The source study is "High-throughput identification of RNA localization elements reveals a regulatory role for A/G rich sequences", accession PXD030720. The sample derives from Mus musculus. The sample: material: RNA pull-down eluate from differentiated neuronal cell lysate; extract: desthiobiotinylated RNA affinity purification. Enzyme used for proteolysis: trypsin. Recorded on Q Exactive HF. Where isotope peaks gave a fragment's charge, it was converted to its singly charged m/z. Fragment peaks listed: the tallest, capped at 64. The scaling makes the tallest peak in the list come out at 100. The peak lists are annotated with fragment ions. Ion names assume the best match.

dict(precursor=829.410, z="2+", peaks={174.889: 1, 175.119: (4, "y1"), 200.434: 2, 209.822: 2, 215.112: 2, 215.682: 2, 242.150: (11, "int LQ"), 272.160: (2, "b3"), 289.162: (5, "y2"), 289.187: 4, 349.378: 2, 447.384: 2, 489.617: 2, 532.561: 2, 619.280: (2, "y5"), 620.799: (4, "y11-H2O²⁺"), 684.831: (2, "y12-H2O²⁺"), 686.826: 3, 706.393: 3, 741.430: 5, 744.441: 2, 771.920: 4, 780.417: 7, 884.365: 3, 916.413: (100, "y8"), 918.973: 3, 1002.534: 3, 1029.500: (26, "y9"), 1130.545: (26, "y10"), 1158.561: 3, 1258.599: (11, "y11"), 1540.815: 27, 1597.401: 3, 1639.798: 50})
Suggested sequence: SALQQTLPAENTDNR, 99%
PTMs: none | Theoretical neutral mass: 1656.8067 Da | Share of listed intensity explained: 59% | Bond coverage: 8 of 14 | From protein: Eukaryotic translation initiation factor 4 gamma 1 (Eif4g1, Q6NZJ6) | Residues: 1126-1140 | Taxon: Mus musculus | Peptide ends: one end was not made by the enzyme